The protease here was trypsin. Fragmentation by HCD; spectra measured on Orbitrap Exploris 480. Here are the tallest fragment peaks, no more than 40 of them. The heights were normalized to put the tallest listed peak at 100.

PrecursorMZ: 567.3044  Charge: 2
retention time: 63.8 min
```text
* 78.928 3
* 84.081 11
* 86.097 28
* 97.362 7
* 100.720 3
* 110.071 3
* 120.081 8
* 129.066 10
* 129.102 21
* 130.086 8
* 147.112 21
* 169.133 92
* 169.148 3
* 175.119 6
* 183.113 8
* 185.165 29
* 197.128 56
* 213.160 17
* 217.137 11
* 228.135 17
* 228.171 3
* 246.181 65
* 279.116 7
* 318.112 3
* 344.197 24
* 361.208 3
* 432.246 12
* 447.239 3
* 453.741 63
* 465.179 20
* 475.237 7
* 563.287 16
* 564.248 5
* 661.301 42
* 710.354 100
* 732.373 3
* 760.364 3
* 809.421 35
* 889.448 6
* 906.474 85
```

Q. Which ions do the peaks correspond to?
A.
* 84.081 = immonium K-NH3
* 120.081 = immonium F
* 129.066 = b2
* 129.102 = y1-H2O
* 130.086 = y1-NH3
* 147.112 = y1
* 169.133 = int VP-CO
* 197.128 = int VP
* 228.135 = b3
* 228.171 = y2-H2O
* 246.181 = y2
* 279.116 = int FM
* 318.112 = int MAD
* 344.197 = int PVF
* 361.208 = y3
* 432.246 = y4
* 453.741 = y8++
* 465.179 = int FMAD
* 475.237 = int PVFM
* 563.287 = y5
* 661.301 = int PVFMAD
* 710.354 = y6
* 809.421 = y7
* 889.448 = y8-NH3
* 906.474 = y8

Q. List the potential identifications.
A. AGVPVFMADVK
Conf.: near certain, 99%
Alternatives: n/a

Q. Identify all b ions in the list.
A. b2 and b3.

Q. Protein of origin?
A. Helicase HerA-like C-terminal domain-containing protein (Pden_1380, A1B1T7), residues 60 to 70.